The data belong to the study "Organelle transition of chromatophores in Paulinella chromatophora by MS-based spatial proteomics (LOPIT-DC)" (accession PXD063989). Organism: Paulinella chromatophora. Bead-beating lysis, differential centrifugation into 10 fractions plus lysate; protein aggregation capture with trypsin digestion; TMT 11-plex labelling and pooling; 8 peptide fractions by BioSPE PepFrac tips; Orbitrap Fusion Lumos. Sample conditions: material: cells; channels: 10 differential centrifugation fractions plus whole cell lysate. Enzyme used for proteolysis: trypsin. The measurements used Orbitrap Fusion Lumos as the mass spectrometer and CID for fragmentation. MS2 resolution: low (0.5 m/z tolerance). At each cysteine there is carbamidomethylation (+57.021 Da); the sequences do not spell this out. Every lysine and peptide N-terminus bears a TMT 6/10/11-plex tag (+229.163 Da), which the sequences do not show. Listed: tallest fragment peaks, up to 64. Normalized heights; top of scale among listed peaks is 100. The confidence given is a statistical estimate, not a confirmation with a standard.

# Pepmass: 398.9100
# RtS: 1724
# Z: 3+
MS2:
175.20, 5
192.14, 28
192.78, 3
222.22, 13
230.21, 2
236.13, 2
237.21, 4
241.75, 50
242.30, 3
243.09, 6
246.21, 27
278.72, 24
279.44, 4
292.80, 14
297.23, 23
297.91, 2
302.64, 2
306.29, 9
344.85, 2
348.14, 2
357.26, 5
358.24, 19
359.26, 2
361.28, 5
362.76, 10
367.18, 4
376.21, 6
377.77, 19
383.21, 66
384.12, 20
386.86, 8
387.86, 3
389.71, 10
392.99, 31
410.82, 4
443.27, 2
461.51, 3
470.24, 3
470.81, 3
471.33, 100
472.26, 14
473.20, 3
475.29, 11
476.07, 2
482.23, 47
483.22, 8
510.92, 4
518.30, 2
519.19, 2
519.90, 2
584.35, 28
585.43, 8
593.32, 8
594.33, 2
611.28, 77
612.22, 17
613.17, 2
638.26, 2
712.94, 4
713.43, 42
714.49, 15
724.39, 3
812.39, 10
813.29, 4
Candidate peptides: {"QIIEVHAR": "almost certain, 99%"}
Mods: only the fixed ones; Chemical formula: C50[13C]4H92N15[15N]O14; Intensity explained: 82%; Bond coverage: 7 of 7; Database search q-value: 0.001; Protein match: ATP-dependent zinc metalloprotease FtsH (ftsH, A1XYU3); Position in protein: 342-349; Precursor neutral mass: 1193.708 Da; Order not fixed by the main ion series: none
Identified fragments: y1 = 175.20; y3²⁺ = 192.14; y4²⁺ = 241.75; y2 = 246.21; b3²⁺ = 292.80; y5-H2O²⁺ = 297.23; y5²⁺ = 306.29; b4²⁺ = 357.26; b1 = 358.24; b1 iso1 = 359.26; y6²⁺ = 362.76; y3 = 383.21; y3 iso1 = 384.12; p-H2O³⁺ = 392.99; a2 = 443.27; b2 = 471.33; b2 iso1 = 472.26; b6²⁺ = 475.29; y4 = 482.23; y4 iso1 = 483.22; b7²⁺ = 510.92; b3 = 584.35; b3 iso1 = 585.43; y5-H2O = 593.32; y5 = 611.28; y5 iso1 = 612.22; b4 = 713.43; b4 iso1 = 714.49; y6 = 724.39; b5 = 812.39; b5 iso1 = 813.29